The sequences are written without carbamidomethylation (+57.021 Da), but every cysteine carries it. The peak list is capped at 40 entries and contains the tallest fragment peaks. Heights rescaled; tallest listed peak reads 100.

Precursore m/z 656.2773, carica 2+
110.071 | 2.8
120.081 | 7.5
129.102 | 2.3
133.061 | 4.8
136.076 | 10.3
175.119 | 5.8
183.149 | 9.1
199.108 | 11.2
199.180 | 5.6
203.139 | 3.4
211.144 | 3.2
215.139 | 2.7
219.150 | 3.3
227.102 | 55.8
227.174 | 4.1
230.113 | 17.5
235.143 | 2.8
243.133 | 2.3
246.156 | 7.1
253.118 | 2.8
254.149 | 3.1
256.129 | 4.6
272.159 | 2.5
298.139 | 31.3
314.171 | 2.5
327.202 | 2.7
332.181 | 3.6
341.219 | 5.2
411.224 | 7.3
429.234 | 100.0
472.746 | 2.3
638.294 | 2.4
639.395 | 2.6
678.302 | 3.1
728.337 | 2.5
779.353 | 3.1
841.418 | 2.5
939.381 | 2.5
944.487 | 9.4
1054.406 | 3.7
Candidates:
- SGLDCTWMDAR, 0.90
Modifications: only the fixed ones
Molecular formula: C53H82N16O19S2
Monoisotopic mass: 1310.5384 Da
Backbone bonds with an ion: 6 of 10
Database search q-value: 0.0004
Precursor neutral mass: 1310.540 Da
Fragment matches: y1 at 175.12, y2 at 246.16, y5 at 678.30, y6 at 779.35, y7 at 939.38, y8 at 1054.41

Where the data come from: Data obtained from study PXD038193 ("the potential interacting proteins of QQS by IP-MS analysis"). Sample: Arabidopsis thaliana. Anthers at flower stages 12-15 were collected; proteins were immunoprecipitated via the FLAG or GFP tag and analysed by LC-MS/MS on an LTQ instrument. Recorded for this sample: material: anthers; time: flower stage 12-15; genotype: QQS overexpression (35S:QQS-GFP); extract: anti-GFP immunoprecipitation. Proteolysis: trypsin. Run on LTQ, fragmented with HCD.